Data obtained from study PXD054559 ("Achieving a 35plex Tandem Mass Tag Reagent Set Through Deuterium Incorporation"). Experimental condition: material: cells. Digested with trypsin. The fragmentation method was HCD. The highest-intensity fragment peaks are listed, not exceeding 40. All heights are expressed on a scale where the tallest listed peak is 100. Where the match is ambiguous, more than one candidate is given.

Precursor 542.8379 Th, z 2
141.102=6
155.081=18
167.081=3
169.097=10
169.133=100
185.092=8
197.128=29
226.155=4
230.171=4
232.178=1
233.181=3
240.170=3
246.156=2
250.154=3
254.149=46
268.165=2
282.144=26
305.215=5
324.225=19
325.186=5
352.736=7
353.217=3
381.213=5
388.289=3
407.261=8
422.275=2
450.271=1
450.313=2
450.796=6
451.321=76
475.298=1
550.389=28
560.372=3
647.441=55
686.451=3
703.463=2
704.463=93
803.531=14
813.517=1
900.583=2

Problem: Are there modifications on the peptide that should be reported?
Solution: Yes, modified as follows: acetylation on the N-terminus and a TMTpro tag on K8.

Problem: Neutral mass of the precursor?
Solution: From (m/z − 1.00728) × 2 we get 1083.661 Da.

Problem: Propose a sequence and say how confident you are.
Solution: (ac)-AAPVGPVK(tmtpro) (secure)

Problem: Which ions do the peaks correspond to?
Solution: 451.32 y1 | 550.39 y2 | 647.44 y3 | 704.46 y4 | 352.74 y4^2 | 803.53 y5 | 900.58 y6 | 450.80 y6^2 | 185.09 b2 | 282.14 b3 | 381.21 b4 | 686.45 y4-H2O | 167.08 b2-H2O | 254.15 a3 | 353.22 a4 | 141.10 internal AP-CO | 155.08 internal GP | 169.10 internal AP | 169.13 internal PV-CO | 197.13 internal PV | 268.17 internal APV | 325.19 internal APVG | 450.27 internal PVGPV | 305.22 whole tag

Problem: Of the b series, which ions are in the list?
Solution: b2, b3 and b4.